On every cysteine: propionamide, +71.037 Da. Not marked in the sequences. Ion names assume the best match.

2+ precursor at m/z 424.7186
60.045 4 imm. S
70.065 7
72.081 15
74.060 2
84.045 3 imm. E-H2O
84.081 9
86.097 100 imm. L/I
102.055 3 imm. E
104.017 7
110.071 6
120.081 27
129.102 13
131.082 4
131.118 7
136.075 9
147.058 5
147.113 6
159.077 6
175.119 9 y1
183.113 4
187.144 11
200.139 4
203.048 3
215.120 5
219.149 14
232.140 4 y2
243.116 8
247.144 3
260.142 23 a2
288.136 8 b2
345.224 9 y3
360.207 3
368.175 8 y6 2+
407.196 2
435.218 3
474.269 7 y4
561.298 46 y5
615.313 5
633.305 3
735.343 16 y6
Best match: LCSEIGR [secure, 99%]
Modifications: only the fixed ones
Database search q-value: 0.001
Protein: Glutathione hydrolase (GGT1, G3N2D8)
Protein's organism: Bos taurus
Measured neutral mass: 847.423 Da
Residues whose order the peaks leave open: none

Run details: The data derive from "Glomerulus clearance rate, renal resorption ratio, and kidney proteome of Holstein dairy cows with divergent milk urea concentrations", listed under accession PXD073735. organism=Bos taurus. Sample conditions: strain: German Holstein; material: kidney cortex and medulla; medium: total mixed ration, 15% crude protein. Digestion was done with trypsin. Acquired on Q Exactive HF.